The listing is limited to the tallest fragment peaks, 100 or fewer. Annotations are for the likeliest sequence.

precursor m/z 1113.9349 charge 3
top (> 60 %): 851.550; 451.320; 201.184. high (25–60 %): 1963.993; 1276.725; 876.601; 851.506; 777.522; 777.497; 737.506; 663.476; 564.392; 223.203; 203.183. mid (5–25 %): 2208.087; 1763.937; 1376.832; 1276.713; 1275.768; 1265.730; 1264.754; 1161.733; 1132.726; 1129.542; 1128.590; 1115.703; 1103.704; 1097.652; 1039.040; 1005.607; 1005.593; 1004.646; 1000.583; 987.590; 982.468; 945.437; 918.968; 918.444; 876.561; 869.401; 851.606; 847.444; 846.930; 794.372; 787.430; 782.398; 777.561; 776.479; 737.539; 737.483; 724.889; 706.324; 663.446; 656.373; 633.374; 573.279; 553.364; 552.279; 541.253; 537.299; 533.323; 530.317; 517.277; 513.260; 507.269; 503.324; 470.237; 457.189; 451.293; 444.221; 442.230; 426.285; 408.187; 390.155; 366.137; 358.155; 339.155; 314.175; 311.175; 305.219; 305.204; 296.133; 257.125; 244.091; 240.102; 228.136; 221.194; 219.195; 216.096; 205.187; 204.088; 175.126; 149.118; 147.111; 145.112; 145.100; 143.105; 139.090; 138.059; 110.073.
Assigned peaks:
- y1 +K[iTRAQ8plex], 451.320
- y2 +L, 564.392
- y3 +V, 663.476
- y4 +N, 777.522
- y6 +QV, 1004.646
- y9 +LMQ, 1376.832
- b1 +[iTRAQ8plex]-K[iTRAQ8plex], 737.506
- b2 +N, 851.550
- b2^2, 426.285
- b4^2 +PG, 503.324
- b6 +VG, 1161.733
- b7 +N[Deamidated], 1276.725
- b9^2 +GD, 724.889
- b11^2 +DE, 846.930
- b12 +A, 1763.937
- b14 +AE, 1963.993
- b15^2 +L, 1039.040
- b16 +M, 2208.087
- int. PGVG, 311.175
- int. AEL, 314.175
- int. QQVN, 470.237
Putative peptide: [iTRAQ8plex]-K[iTRAQ8plex]NPGVGN[Deamidated]GDDEAAELMQQVNVLK[iTRAQ8plex] - tentative
Precursor neutral mass: 3338.783 Da

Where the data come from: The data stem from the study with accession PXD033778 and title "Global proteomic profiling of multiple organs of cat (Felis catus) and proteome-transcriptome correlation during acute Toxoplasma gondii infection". The biological material was derived from Felis catus. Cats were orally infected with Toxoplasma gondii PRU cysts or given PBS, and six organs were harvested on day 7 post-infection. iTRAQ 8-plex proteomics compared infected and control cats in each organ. Tissue lysed in urea/thiourea, trypsin digestion, 8-plex iTRAQ labelling, SCX into 20 fractions, nanoLC on C18, TripleTOF 5600 data-dependent acquisition. Sample details: time: 7 days post-infection. The proteins had been digested by trypsin. What were the spectra measured on? TripleTOF 5600.